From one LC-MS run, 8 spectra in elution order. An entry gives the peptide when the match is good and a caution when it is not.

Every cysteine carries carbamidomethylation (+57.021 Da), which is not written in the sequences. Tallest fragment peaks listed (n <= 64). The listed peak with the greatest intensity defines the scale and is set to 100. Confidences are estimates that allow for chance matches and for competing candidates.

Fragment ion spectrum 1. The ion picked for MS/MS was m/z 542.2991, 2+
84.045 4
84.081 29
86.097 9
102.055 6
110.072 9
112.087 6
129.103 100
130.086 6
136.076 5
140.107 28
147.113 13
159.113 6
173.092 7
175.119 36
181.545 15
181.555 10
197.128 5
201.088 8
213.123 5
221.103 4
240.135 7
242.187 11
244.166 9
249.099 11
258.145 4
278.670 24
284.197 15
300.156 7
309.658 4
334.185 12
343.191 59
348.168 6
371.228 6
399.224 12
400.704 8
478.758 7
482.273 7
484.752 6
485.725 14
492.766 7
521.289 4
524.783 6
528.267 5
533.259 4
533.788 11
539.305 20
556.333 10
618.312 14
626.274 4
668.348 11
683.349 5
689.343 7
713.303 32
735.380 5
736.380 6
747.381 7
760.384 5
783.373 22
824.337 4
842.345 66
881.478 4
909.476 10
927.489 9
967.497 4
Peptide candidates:
  VK(+56.03)DEPQRR [90%]
Modifications: propionylation on K2; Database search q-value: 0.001; Neutral mass: 1082.584 Da
Peak identities: 84.045 imm. E-H2O | 102.055 imm. E | 112.087 imm. R-NH3 | 175.119 y1+ | 278.670 y4++ | 284.197 b2+ | 334.185 y5-H2O++ | 343.191 y5++ | 371.228 a3+ | 399.224 b3+ | 400.704 y6++ | 492.766 y7++ | 528.267 b4+ | 533.788 p-NH3++ | 539.305 y4-NH3+ | 556.333 y4+ | 668.348 y5-NH3+ | 783.373 y6-NH3+ | 909.476 b7+ | 967.497 y7-NH3+

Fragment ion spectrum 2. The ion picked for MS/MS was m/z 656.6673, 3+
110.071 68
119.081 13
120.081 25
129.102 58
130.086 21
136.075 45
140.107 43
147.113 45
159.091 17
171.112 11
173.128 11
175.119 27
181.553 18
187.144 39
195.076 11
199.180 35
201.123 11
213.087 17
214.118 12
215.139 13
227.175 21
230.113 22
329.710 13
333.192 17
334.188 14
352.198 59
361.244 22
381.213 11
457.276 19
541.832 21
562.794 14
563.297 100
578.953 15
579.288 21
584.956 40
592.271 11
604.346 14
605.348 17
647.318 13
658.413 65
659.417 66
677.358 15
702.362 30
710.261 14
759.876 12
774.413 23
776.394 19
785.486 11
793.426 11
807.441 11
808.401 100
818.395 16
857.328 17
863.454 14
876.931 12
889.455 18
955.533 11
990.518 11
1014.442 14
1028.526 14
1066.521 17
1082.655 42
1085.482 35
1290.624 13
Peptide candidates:
  TLHPDLGTDKDK(+56.03)EQWK via the M+1 peak [90%]
Modifications: propionylation on K12; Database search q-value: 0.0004; Taxon: Homo sapiens; Neutral mass: 1966.980 Da (M+1 peak)
Peak identities: 110.071 imm. H | 129.102 y1-H2O+ | 130.086 y1-NH3+ | 147.113 y1+ | 159.091 imm. W | 187.144 a2+ | 215.139 b2+ | 333.192 y2+ | 334.188 b3-H2O+ | 352.198 b3+ | 584.956 y14+++ | 677.358 b6+ | 702.362 y11++ | 759.876 y12++ | 774.413 y5+ | 808.401 y13++ | 876.931 y14++ | 1290.624 y10+

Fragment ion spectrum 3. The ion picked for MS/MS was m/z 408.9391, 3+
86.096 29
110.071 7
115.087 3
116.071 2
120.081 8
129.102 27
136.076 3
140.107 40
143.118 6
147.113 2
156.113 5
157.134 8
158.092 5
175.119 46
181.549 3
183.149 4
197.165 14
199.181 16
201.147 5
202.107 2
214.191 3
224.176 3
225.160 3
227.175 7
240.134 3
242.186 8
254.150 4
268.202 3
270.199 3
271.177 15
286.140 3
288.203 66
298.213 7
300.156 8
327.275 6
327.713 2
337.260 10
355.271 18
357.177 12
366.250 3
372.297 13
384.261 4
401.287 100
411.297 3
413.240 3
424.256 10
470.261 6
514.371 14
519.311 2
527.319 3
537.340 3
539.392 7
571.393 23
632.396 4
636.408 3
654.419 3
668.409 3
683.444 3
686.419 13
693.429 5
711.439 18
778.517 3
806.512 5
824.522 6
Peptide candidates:
  KLIK(+56.03)DGLIIR [90%]
Modifications: propionylation on K4; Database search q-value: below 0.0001; Taxon: Homo sapiens; Neutral mass: 1223.795 Da
Peak identities: 86.096 imm. L/I | 158.092 y1-NH3+ | 175.119 y1+ | 199.181 int LI-CO | 201.147 y3++ | 214.191 a2+ | 224.176 b2-H2O+ | 225.160 b2-NH3+ | 227.175 int LI | 242.186 b2+ | 270.199 b4++ | 271.177 y2-NH3+ | 286.140 int DGL | 288.203 y2+ | 298.213 int IK(+56.03) | 300.156 int K(+56.03)D | 327.275 a3+ | 327.713 b5++ | 337.260 b3-H2O+ | 355.271 b3+ | 357.177 int K(+56.03)DG | 384.261 y3-NH3+ | 401.287 y3+ | 411.297 int LIK(+56.03) | 413.240 int IK(+56.03)D | 470.261 int IK(+56.03)DG | 514.371 y4+ | 539.392 b4+ | 571.393 y5+ | 636.408 b5-H2O+ | 654.419 b5+ | 668.409 y6-H2O+ | 683.444 a6+ | 686.419 y6+ | 693.429 b6-H2O+ | 711.439 b6+ | 806.512 b7-H2O+ | 824.522 b7+

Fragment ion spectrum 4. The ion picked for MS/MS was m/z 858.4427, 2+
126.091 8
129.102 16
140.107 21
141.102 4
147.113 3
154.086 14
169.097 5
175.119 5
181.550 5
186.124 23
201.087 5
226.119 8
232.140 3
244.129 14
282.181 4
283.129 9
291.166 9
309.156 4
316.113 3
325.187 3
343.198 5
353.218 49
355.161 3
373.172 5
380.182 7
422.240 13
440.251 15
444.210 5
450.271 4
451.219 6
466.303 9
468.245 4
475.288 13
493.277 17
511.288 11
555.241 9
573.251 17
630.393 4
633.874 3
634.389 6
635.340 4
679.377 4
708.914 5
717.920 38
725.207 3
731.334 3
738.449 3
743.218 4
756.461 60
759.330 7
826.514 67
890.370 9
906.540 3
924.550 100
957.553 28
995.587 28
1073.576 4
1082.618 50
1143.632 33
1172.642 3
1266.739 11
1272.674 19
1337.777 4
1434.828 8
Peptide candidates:
  AEDKEWMPVTK(+56.03)LGR [85%]
Modifications: propionylation on K11; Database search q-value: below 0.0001; Taxon: Homo sapiens; Neutral mass: 1714.871 Da
Peak identities: 175.119 y1+ | 201.087 b2+ | 232.140 y2+ | 316.113 b3+ | 355.161 int EDK-H2O | 373.172 int EDK | 444.210 b4+ | 555.241 b5-H2O+ | 573.251 b5+ | 630.393 y5+ | 731.334 a6+ | 759.330 b6+ | 826.514 y7+ | 890.370 b7+ | 957.553 y8+ | 1143.632 y9+ | 1272.674 y10+

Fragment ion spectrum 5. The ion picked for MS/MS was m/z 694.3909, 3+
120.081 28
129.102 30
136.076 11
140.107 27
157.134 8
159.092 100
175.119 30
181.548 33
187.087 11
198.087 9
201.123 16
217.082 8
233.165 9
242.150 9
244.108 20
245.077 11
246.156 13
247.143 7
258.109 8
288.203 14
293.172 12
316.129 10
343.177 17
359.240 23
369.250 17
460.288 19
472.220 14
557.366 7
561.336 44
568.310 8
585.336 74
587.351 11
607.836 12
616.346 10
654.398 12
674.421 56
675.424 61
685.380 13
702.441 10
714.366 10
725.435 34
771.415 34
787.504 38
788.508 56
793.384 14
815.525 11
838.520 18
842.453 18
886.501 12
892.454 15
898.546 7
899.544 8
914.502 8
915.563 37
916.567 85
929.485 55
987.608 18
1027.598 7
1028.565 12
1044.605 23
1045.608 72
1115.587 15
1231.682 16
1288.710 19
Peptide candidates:
  LAK(+56.03)WVAIQSVSAWPEK(+56.03)R [90%]
Modifications: propionylation on K3 and propionylation on K16; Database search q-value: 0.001; Taxon: Homo sapiens; Neutral mass: 2080.151 Da
Peak identities: 157.134 a2+ | 159.092 imm. W | 175.119 y1+ | 293.172 y4++ | 359.240 y2+ | 369.250 b3+ | 568.310 y4-NH3+ | 585.336 y4+ | 654.398 b5+ | 725.435 b6+ | 771.415 y5+ | 838.520 b7+ | 842.453 y6+ | 929.485 y7+ | 1115.587 y9+

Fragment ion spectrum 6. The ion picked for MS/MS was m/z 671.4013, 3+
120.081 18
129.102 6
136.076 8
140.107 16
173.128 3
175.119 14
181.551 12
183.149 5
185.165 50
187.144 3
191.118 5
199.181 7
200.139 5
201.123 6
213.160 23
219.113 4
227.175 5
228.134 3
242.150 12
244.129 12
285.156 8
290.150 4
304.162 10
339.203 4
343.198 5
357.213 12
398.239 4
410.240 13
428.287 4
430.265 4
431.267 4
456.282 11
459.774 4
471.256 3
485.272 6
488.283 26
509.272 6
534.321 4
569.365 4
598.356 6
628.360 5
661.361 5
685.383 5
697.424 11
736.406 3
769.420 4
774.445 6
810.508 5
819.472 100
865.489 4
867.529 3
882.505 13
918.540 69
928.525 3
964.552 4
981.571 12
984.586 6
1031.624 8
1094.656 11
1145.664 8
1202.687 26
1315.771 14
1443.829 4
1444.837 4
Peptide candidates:
  VISGVLQLGNIVFK(+56.03)K(+56.03)ER [90%]
Modifications: propionylation on K14 and propionylation on K15; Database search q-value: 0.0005; Taxon: Homo sapiens; Neutral mass: 2011.182 Da
Peak identities: 120.081 imm. F | 173.128 int IS-CO | 175.119 y1+ | 185.165 a2+ | 200.139 int NI-CO | 201.123 int IS | 213.160 b2+ | 228.134 int NI | 242.150 int LQ | 244.129 int SGV | 285.156 int LGN | 304.162 y2+ | 339.203 b4-H2O+ | 357.213 b4+ | 398.239 int GVLQ | 410.240 y5++ | 428.287 a5+ | 431.267 int VFK(+56.03) | 456.282 b5+ | 459.774 y6++ | 471.256 y3-NH3+ | 488.283 y3+ | 569.365 b6+ | 697.424 b7+ | 810.508 b8+ | 819.472 y5+ | 867.529 b9+ | 918.540 y6+ | 964.552 b10-NH3+ | 981.571 b10+ | 1031.624 y7+ | 1094.656 b11+ | 1145.664 y8+ | 1202.687 y9+ | 1315.771 y10+ | 1443.829 y11+ | 1444.837 y11+ 13C

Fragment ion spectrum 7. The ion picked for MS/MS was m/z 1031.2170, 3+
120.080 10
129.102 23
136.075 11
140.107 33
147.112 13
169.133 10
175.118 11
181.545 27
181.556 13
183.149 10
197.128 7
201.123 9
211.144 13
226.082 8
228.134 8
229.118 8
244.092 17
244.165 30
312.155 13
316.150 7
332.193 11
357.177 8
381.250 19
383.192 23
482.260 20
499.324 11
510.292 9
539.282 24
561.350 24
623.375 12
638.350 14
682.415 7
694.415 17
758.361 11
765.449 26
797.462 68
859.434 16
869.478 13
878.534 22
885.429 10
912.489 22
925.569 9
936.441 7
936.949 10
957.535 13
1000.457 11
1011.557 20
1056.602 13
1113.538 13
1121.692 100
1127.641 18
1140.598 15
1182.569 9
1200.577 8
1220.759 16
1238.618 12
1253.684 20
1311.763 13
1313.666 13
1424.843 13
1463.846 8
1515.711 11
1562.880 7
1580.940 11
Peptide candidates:
  DKLDGNELDLSLSDLNEVPVK(+56.03)ELAALPK [40%]
Neutral mass: 3090.629 Da
Peak identities: 129.102 y1-H2O+ | 147.112 y1+ | 244.165 y2+ | 316.150 int DLS | 357.177 int NEL | 381.250 int PVK(+56.03) | 499.324 y5+ | 510.292 int PVK(+56.03)E | 561.350 y10++ | 623.375 int PVK(+56.03)EL | 694.415 int PVK(+56.03)ELA | 758.361 b14++ | 885.429 b8+ | 925.569 y8+ | 936.441 b17++ | 936.949 b17++ 13C | 1000.457 b9+ | 1113.538 b10+ | 1121.692 y10+ | 1182.569 b11-H2O+ | 1200.577 b11+ | 1220.759 y11+ | 1313.666 b12+ | 1463.846 y13+ | 1515.711 b14+

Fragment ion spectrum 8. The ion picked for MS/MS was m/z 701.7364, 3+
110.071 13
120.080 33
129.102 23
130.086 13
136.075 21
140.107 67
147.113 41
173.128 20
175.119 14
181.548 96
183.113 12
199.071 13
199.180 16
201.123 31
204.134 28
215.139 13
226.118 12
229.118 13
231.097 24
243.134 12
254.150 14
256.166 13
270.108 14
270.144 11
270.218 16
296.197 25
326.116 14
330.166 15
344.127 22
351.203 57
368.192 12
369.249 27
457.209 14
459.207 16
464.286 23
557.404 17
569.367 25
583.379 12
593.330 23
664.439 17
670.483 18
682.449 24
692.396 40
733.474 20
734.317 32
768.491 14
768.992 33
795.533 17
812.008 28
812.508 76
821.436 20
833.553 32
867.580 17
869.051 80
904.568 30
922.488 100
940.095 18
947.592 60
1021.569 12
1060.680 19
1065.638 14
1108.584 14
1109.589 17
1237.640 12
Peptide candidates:
  VTLAK(+56.03)LLAESVTEVEIFGK [90%]
Modifications: propionylation on K5; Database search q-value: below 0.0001; Taxon: Homo sapiens; Neutral mass: 2102.187 Da
Peak identities: 120.080 imm. F | 129.102 y1-H2O+ | 130.086 y1-NH3+ | 147.113 y1+ | 173.128 a2+ | 183.113 b2-H2O+ | 201.123 b2+ | 204.134 y2+ | 296.197 b3-H2O+ | 330.166 int VTE | 351.203 y3+ | 369.249 int LAK(+56.03) | 459.207 int TEVE | 464.286 y4+ | 569.367 b5+ | 593.330 y5+ | 664.439 b6-H2O+ | 682.449 b6+ | 692.396 y6+ | 795.533 b7+ | 821.436 y7+ | 922.488 y8+ | 1108.584 y10+ | 1109.589 y10+ 13C | 1237.640 y11+

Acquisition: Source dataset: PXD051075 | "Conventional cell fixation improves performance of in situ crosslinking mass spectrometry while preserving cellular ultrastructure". The study's record names Escherichia coli and Homo sapiens. Sample conditions: strain: A549; material: cells; treatment: 4% formaldehyde fixation; dose: 1 mM labeling reagent; time: 30 min labeling; medium: Ham's F-12K with 10% FBS. The protease used was trypsin. The peptide ions were fragmented by HCD; the mass spectrometer was Orbitrap Eclipse.